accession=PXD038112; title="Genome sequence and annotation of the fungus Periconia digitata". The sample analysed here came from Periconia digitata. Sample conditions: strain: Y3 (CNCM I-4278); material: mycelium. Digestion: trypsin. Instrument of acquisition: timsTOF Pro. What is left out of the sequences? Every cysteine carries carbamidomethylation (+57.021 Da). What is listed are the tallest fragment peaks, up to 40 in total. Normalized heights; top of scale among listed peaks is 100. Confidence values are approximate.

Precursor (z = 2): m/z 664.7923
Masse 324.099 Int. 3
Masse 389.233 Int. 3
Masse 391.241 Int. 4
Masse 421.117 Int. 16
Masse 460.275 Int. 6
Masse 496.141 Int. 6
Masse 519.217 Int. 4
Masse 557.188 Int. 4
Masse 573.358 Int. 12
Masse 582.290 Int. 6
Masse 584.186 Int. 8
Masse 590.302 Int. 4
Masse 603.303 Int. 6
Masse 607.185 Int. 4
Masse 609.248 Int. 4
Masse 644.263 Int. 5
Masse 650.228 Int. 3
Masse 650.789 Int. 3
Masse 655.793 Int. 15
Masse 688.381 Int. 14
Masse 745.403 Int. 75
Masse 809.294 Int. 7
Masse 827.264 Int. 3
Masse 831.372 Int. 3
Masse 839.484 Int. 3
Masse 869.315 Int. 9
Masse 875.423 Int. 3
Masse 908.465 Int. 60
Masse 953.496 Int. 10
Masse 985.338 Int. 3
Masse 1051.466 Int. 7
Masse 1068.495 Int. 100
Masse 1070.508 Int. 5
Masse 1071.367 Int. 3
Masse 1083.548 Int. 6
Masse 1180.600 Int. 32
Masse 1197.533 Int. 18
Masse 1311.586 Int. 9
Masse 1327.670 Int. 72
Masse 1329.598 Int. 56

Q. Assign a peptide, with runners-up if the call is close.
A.
- MECYGDIAEIK 0.99

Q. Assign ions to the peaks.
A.
1068.495  y(9)
745.403  y(7)
908.465  y(8)
1197.533  y(10)
421.117  b(3)
655.793  prec-18^2+
688.381  y(6)
573.358  y(5)
869.315  b(7)
584.186  b(4)
1051.466  y(9)-17
460.275  y(4)
389.233  y(3)
324.099  int CY

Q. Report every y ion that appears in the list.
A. y3, y4, y5, y6, y7, y8, y9 and y10.

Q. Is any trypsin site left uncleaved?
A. No missed sites.

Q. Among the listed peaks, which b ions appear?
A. b3, b4 and b7.